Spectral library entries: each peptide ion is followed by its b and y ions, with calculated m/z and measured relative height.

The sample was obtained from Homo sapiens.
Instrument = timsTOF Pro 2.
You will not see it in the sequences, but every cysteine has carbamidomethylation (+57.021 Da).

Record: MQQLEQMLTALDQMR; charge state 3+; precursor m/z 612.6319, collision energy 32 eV
388.1649 47 b3
434.2180 57 y3
501.2490 48 b4
549.2449 100 y4
603.8021 39 y10^2
630.2916 30 b5
662.3290 100 y5
733.3661 43 y6
758.3502 21 b6
834.4138 70 y7
889.3906 22 b7
947.4979 22 y8
1078.5383 22 y9
1206.5969 40 y10

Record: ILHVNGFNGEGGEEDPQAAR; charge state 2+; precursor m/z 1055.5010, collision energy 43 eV
364.2343 24 b3
463.3027 38 b4
542.3045 40 y5
577.3456 81 b5
781.4355 17 b7
786.3741 79 y7
895.4785 50 b8
952.4999 100 b9
1324.6281 62 b13
1568.6976 19 b15
1647.6993 21 y16

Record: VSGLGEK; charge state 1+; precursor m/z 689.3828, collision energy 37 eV
244.1292 35 b3
333.1768 36 y3
414.2347 26 b5
446.2609 46 y4
503.2824 100 y5
543.2773 8 b6
590.3144 67 y6

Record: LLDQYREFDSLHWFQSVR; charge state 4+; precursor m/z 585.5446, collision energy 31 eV
480.2459 74 y7^2
489.2780 67 y4
636.3464 67 y5
822.4257 100 y6
1267.5953 51 b10

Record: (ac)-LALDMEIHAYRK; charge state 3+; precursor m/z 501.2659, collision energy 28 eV
337.6903 100 y5^2
394.2323 71 y6^2
524.2739 34 y8^2
537.3143 25 y4
581.7873 27 y9^2
638.3293 63 y10^2
673.8479 66 y11^2
674.3733 51 y5
787.4573 11 y6

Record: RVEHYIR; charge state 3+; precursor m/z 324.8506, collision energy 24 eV
256.1768 32 b2
288.2030 82 y2
359.1876 82 y5^2
385.2194 100 b3
451.2664 63 y3
522.2783 32 b4
588.3253 13 y4
685.3416 13 b5
717.3679 42 y5

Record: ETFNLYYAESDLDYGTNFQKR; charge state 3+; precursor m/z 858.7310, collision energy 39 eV
289.6741 63 y4^2
303.2139 9 y2
378.1660 21 b3
431.2725 8 y3
492.2089 23 b4
507.2618 31 y8^2
578.3409 40 y4
605.2930 49 b5
621.3173 21 y10^2
678.8307 55 y11^2
692.3839 50 y5
722.3468 100 y12^2
768.3563 37 b6
786.8681 21 y13^2
793.4315 11 y6
822.3867 31 y14^2
850.4530 41 y7
903.9183 43 y15^2
985.4500 85 y16^2
1002.4567 33 b8
1013.5163 12 y8
1041.9919 17 y17^2
1099.0134 35 y18^2
1128.5432 11 y9
1172.5476 54 y19^2
1241.6273 45 y10
1356.6543 9 y11
1443.6863 31 y12
1643.7660 21 y14

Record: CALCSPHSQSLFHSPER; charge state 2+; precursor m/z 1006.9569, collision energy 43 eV
345.1591 58 b3
401.2143 87 y3
488.2463 100 y4
505.1898 80 b4
625.3052 42 y5
689.2745 75 b6
826.3334 20 b7
913.3655 20 b8
1100.5483 44 y9
1187.5803 18 y10
1421.6920 20 y12

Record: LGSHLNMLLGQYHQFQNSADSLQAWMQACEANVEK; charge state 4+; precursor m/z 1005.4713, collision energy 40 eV
375.2238 37 y3
425.1922 54 y7^2
489.2667 10 y4
508.2878 71 b5
560.3038 71 y5
590.2603 54 y10^2
683.2999 14 y11^2
689.3464 52 y6
718.8185 47 y12^2
732.8745 49 b13^2
753.3712 40 b7
782.8478 50 y13^2
796.9037 11 b14^2
839.3898 59 y14^2
849.3771 43 y7
870.4379 13 b15^2
920.4142 44 y8
934.4672 38 b16^2
1019.4539 48 y18^2
1048.4728 67 y9
1070.5233 11 b19^2
1128.0367 54 b20^2
1171.5527 27 b21^2
1179.5133 49 y10
1228.0948 33 b22^2
1327.6426 100 b24^2
1327.6827 24 b12
1365.5925 55 y11
1420.6823 11 b25^2
1436.6296 69 y12
1550.2318 21 b27^2

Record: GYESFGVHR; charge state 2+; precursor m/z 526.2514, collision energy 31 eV
175.1190 10 y1
221.0921 9 b2
312.1779 23 y2
350.1347 4 b3
411.2463 13 y3
437.1667 4 b4
468.2677 72 y4
615.3362 52 y5
641.2566 10 b6
702.3682 100 y6
831.4108 44 y7
877.3839 3 b8
994.4741 3 y8